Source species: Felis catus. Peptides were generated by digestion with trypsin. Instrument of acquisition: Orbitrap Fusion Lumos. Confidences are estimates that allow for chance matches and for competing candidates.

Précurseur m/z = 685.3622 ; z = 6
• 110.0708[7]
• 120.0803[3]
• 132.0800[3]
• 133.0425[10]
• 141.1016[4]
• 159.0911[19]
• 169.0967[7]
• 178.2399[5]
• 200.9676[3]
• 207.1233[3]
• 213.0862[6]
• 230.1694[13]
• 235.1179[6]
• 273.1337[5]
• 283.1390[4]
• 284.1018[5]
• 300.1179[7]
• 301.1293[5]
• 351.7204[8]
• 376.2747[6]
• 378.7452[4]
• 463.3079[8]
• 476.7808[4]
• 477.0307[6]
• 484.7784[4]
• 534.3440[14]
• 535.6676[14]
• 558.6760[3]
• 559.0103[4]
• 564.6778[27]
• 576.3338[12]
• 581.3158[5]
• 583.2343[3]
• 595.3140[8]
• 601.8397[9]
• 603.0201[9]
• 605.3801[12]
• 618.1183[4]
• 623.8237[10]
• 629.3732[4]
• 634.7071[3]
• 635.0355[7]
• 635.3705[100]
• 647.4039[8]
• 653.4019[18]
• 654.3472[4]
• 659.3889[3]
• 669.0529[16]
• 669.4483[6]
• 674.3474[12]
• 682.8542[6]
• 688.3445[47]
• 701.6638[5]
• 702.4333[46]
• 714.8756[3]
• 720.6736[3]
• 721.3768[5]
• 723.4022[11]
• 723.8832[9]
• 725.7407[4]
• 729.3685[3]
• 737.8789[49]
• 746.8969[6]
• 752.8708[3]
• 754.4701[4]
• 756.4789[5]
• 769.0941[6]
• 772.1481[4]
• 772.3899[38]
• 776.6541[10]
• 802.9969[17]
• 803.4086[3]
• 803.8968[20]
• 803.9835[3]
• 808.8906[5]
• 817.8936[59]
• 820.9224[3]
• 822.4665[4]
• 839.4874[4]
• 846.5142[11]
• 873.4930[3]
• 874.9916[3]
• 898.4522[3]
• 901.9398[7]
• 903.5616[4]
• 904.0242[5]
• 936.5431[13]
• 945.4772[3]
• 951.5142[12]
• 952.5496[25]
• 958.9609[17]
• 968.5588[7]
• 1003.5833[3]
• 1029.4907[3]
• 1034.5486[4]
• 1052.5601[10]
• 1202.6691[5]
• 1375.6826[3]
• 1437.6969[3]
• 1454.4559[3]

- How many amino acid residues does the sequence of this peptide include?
  The peptide has 31 residues.

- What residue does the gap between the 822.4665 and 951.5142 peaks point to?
  Subtraction gives 129.0477, which matches the residue mass of glutamate (E) (129.0426).

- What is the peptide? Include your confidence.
  (+229.16)-AFQFVETHGEVC(+57.02)PANWTPDSPTIK(+229.16)PHPAASK(+229.16)
Certainty: confident, 99%
Alternatives: none close

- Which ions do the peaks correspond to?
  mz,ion
110.0708,immonium H
120.0803,immonium F
133.0425,immonium C(cam)
141.1016,int. PA-CO
159.0911,immonium W
169.0967,int. PA
207.1233,int. PH-CO
213.0862,int. PD
230.1694,intact tag
235.1179,int. PH
273.1337,int. NW-CO
283.1390,int. PAN
300.1179,int. PDS
301.1293,int. NW
351.7204,y5++
376.2747,y1
463.3079,y2
534.3440,y3
535.6676,y11+++
564.6778,y12+++
576.3338,b3
595.3140,b8++
603.0201,y13+++
605.3801,y4
623.8237,b9++
635.3705,y14+++
647.4039,y8++
669.0529,y15+++
669.4483,int. PTIK(+229.16)
688.3445,b10++
702.4333,y5
723.4022,b4
729.3685,b11-NH3++
737.8789,b11++
754.4701,y10++
769.0941,y17+++
802.9969,y11++
808.8906,b12-H2O++
817.8936,b12++
822.4665,b5
839.4874,y6
846.5142,y12++
901.9398,b14++
903.5616,int. PTIK(+229.16)PH
904.0242,y13++
936.5431,y7
951.5142,b6
952.5496,y14++
958.9609,b15++
1034.5486,b7-H2O
1052.5601,b7
1375.6826,b10

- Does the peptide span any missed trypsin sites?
  No.